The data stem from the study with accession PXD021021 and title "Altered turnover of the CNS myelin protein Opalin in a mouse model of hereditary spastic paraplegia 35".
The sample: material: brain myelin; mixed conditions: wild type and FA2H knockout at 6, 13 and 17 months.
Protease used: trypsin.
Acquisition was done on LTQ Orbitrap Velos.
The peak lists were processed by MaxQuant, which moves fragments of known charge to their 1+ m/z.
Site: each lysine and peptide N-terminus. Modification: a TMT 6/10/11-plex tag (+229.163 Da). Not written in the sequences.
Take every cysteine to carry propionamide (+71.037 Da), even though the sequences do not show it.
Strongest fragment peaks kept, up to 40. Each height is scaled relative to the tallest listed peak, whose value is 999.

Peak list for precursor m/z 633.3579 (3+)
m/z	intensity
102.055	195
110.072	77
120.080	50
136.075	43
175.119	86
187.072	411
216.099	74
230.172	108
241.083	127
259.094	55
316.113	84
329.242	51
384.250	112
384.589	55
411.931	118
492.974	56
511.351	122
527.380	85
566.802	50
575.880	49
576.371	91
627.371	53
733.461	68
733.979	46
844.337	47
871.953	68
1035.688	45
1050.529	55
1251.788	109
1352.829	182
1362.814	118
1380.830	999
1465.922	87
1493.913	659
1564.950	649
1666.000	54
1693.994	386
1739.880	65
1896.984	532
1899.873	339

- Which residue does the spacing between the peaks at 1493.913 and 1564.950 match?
  The gap comes to 71.037. The residue that fits is alanine (A), residue mass 71.037.

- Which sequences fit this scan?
  VVVHKETELAEEG [98%]

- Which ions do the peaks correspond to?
  b1 (329.24), b3 (527.38), b5^2 (511.35), b6^2 (575.88), b7 (1251.79), b8 (1380.83), b9 (1493.91), b10 (1564.95), b11 (1693.99), y2-H2O (187.07), y3-H2O (316.11), b8-H2O (1362.81), a8 (1352.83), a9 (1465.92), a11 (1666.00), internal EE-H2O (241.08), internal EE (259.09), imm(E) (102.06), imm(H) (110.07), tag ion (230.17)